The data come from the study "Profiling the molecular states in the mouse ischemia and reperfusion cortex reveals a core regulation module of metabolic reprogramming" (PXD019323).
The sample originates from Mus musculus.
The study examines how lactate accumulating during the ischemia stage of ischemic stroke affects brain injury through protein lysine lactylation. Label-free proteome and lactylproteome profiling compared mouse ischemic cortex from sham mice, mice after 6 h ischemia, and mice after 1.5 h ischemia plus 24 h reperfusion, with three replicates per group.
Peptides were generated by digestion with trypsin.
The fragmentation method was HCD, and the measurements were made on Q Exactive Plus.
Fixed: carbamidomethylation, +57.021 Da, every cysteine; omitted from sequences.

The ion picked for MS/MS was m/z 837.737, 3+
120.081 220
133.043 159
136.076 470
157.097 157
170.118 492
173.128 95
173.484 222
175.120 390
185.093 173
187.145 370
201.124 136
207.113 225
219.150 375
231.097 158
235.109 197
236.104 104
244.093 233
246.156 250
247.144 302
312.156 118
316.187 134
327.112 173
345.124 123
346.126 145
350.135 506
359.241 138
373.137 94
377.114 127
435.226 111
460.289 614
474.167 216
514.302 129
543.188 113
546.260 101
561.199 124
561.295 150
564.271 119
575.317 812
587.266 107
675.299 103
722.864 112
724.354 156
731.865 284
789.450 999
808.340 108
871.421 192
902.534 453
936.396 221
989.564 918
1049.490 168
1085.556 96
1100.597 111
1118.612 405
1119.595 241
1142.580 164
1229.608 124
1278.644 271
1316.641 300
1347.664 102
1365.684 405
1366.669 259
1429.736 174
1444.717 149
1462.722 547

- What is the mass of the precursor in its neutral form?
  It is 2510.189 Da, since (m/z − 1.00728) × 3 gives that value.

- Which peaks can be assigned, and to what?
  133.043 [imm. C(cam)], 136.076 [imm. Y], 157.097 [int PS-CO], 173.128 [int SL-CO], 175.120 [y1], 185.093 [int PS], 201.124 [int SL], 207.113 [a2], 231.097 [int TE], 235.109 [b2], 244.093 [int DQ], 246.156 [y2], 327.112 [int PSC-H2O], 345.124 [int PSC], 346.126 [int TED], 350.135 [b3], 359.241 [y3], 373.137 [int EDQ], 377.114 [int SCE], 460.289 [y4], 474.167 [int PSCE], 546.260 [b5-H2O], 561.199 [int PSCES], 564.271 [b5], 575.317 [y5], 675.299 [b6-H2O], 722.864 [y12-H2O^2], 731.865 [y12^2], 789.450 [y6], 808.340 [b7], 902.534 [y7], 936.396 [b8], 989.564 [y8], 1049.490 [b9], 1100.597 [y9-H2O], 1118.612 [y9], 1278.644 [y10], 1347.664 [y11-H2O], 1365.684 [y11], 1444.717 [y12-H2O], 1462.722 [y12]

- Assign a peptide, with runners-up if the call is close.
  * YADLTEDQLPSCESLK(+86.04)DTIAR - 90%

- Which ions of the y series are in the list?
  y1, y2, y3, y4, y5, y6, y7, y8, y9, y10, y11 and y12.